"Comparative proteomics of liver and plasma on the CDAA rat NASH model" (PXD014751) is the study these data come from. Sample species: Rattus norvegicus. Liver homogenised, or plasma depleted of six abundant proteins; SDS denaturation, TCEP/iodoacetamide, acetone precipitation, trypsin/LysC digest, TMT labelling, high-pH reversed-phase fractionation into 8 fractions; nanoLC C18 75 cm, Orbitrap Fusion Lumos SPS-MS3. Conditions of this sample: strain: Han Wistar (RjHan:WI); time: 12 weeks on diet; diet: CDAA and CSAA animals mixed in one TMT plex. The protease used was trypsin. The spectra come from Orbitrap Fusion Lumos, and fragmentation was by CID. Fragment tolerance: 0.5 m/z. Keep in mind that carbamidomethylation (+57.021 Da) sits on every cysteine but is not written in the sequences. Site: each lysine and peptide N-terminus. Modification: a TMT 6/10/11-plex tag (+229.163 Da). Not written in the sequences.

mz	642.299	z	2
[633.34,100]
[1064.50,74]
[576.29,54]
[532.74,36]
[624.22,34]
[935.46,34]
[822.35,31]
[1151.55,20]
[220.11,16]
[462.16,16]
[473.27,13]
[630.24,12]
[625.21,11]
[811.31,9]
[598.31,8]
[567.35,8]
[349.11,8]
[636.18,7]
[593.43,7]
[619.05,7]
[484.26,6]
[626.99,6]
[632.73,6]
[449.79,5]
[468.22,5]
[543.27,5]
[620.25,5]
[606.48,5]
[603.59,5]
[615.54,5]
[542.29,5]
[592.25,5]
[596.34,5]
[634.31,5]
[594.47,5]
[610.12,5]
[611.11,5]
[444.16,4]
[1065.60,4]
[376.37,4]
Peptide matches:
- NEYGELESN - 99%
Modifications: only the fixed ones
Intensity explained: 58%
Protein: Protein-glutamine gamma-glutamyltransferase 2 (Tgm2, Q9WVJ6)
Location: 318-326
Species: Rattus norvegicus
Termini: one end was not made by the enzyme
Peak assignments:
[633.34,100] "precursor-H2O++"
[1064.50,74] "b7"
[576.29,54] "n/a"
[532.74,36] "n/a"
[624.22,34] "n/a"
[935.46,34] "b6"
[822.35,31] "b5"
[1151.55,20] "b8"
[220.11,16] "y2"
[462.16,16] "y4"
[473.27,13] "b2"
[630.24,12] "y6-H2O"
[625.21,11] "n/a"
[811.31,9] "y7"
[598.31,8] "n/a"
[567.35,8] "n/a"
[349.11,8] "y3"
[636.18,7] "b3"
[593.43,7] "n/a"
[619.05,7] "n/a"
[484.26,6] "n/a"
[626.99,6] "n/a"
[632.73,6] "n/a"
[449.79,5] "n/a"
[468.22,5] "n/a"
[543.27,5] "n/a"
[620.25,5] "n/a"
[606.48,5] "n/a"
[603.59,5] "n/a"
[615.54,5] "n/a"
[542.29,5] "n/a"
[592.25,5] "n/a"
[596.34,5] "n/a"
[634.31,5] "n/a"
[594.47,5] "n/a"
[610.12,5] "n/a"
[611.11,5] "n/a"
[444.16,4] "y4-H2O"
[1065.60,4] "b7 iso1"
[376.37,4] "n/a"